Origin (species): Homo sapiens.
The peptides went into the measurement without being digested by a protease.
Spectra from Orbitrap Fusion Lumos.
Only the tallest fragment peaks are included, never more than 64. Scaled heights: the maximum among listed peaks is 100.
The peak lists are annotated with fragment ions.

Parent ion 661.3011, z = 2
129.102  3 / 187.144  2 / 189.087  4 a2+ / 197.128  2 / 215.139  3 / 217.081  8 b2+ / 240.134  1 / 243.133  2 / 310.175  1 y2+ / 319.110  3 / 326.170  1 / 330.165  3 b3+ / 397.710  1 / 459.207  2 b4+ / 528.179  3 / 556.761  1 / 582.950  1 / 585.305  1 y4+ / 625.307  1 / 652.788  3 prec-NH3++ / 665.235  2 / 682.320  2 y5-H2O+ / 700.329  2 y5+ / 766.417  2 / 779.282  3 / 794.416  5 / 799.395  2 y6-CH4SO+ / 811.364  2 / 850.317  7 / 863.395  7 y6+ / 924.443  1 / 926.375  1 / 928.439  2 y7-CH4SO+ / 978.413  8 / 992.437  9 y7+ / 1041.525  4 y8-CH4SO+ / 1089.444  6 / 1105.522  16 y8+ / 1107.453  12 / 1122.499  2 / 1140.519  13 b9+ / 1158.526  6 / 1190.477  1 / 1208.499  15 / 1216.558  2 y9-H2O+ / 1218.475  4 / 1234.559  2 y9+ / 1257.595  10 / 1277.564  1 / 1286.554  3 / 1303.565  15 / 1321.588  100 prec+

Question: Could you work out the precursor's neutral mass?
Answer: The neutral mass is 1320.588 Da, from (m/z − 1.00728) × 2.

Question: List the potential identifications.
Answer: SELEYDM(ox)KKY - near certain